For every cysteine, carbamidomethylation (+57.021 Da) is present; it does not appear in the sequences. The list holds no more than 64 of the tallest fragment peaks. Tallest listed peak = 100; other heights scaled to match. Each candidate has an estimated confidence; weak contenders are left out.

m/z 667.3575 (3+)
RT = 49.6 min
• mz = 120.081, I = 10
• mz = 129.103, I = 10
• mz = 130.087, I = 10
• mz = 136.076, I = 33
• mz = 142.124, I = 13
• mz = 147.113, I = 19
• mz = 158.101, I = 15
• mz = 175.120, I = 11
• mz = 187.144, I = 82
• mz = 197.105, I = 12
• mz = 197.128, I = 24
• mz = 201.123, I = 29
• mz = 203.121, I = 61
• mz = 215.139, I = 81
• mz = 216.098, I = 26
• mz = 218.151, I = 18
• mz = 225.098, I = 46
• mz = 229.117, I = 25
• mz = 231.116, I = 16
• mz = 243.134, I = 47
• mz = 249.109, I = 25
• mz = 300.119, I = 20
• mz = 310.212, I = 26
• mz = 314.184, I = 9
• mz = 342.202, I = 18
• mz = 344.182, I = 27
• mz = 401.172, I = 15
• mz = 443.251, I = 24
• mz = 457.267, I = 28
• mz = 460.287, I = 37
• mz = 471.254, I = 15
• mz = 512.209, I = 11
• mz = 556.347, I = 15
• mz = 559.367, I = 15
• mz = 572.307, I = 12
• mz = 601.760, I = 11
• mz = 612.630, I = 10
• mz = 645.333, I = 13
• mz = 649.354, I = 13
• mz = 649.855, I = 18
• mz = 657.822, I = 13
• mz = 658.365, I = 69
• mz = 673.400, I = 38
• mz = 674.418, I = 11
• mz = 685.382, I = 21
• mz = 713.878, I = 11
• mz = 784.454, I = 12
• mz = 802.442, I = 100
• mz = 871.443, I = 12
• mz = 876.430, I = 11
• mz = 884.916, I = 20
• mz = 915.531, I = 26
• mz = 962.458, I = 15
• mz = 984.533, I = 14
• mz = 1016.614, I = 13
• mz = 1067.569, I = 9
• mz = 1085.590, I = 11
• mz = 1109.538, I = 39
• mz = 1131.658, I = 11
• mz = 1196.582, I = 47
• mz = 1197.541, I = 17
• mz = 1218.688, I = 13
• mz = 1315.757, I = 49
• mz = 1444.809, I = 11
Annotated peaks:
802.442  y6
187.144  a2
215.139  b2
243.134  int LE
673.400  y5
460.287  y3
201.123  y2-17
457.267  b4
344.182  int TLE
310.212  b3-18
915.531  y7
229.117  int EV
443.251  int TLEV
197.128  b2-18
685.382  b6
300.119  int PSD
147.113  y1
218.151  y2
649.855  y11-18^2+ isotope
342.202  int LEV
471.254  int LEVE
401.172  int PSDT
556.347  b5
559.367  y4
649.354  y11-18^2+
713.878  y12-18^2+
130.087  y1-17
129.103  y1-18
314.184  int K[GG]A
Match: ITLEVEPSDTIENVK[GG]AK
Certainty: secure, 99%
PTMs: a diglycine remnant of ubiquitin on K15 | Cleavages seen: 11 of 16 | Peptide ends: one end was not made by the enzyme

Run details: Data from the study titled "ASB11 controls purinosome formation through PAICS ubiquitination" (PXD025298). Species of origin: Homo sapiens. The study asks how the E3 ligase adaptor ASB11 controls purinosome formation through ubiquitination of the purine synthesis enzyme PAICS. Cells overexpressing ASB11 (heavy SILAC) or an empty vector (light SILAC) were treated with MG132 and mixed, and ubiquitinated peptides were enriched to map ASB11 substrates. The sample: material: kidney cells; treatment: proteasome inhibitor MG132; dose: 1 mM; time: 16 hours; medium: SILAC DMEM with 10% dialyzed fetal bovine serum; extract: K-ε-GG ubiquitin remnant peptide enrichment; method: SILAC (heavy Arg10/Lys6 vs light), Orbitrap Elite; silac mix: ASB11 overexpression (heavy) vs empty vector (light). The digestion used trypsin. The technique used to fragment the peptides was HCD.